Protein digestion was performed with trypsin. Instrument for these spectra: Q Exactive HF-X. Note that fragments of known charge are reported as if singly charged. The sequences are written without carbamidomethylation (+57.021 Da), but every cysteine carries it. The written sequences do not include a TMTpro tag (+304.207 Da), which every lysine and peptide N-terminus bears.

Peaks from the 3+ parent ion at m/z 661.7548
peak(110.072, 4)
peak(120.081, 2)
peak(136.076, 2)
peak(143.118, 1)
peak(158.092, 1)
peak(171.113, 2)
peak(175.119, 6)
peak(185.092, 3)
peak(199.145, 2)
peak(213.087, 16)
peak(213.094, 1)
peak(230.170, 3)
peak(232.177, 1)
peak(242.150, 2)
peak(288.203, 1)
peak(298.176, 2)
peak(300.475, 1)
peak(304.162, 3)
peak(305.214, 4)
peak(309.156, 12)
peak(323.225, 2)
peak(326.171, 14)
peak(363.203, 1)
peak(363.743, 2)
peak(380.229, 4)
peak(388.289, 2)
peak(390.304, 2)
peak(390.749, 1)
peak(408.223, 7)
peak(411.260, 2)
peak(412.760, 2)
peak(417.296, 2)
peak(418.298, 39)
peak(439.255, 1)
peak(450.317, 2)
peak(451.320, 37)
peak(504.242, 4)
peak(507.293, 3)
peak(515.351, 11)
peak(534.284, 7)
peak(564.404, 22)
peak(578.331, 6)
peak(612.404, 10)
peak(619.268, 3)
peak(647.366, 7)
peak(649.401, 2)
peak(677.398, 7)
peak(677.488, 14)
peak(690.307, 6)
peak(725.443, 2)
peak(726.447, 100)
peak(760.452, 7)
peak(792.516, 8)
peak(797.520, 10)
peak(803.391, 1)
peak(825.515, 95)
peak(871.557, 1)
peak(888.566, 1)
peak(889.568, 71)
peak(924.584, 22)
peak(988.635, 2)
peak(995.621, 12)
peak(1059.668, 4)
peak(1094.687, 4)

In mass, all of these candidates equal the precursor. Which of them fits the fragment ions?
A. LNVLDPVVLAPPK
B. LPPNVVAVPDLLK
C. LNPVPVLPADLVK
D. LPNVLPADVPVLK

Choice B, LPPNVVAVPDLLK. In terms of matched b and y ions, the counts are 2 for A, 15 for B, 5 for C and 4 for D.

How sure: almost certain, 99%
Ions assigned:
m/z 143.118: internal VA-CO
m/z 171.113: internal VA
m/z 185.092: internal PD-CO
m/z 199.145: internal VV
m/z 213.087: internal PD
m/z 305.214: intact tag
m/z 309.156: internal PPN
m/z 326.171: internal PDL
m/z 390.304: a1
m/z 408.223: internal PPNV
m/z 418.298: b1
m/z 439.255: internal PDLL
m/z 451.320: y1
m/z 507.293: internal PPNVV
m/z 515.351: b2
m/z 564.404: y2
m/z 578.331: internal PPNVVA
m/z 612.404: b3
m/z 677.488: y3
m/z 726.447: b4
m/z 792.516: y4
m/z 797.520: a5
m/z 825.515: b5
m/z 871.557: y5-H2O
m/z 889.568: y5
m/z 924.584: b6
m/z 988.635: y6
m/z 995.621: b7
m/z 1059.668: y7
m/z 1094.687: b8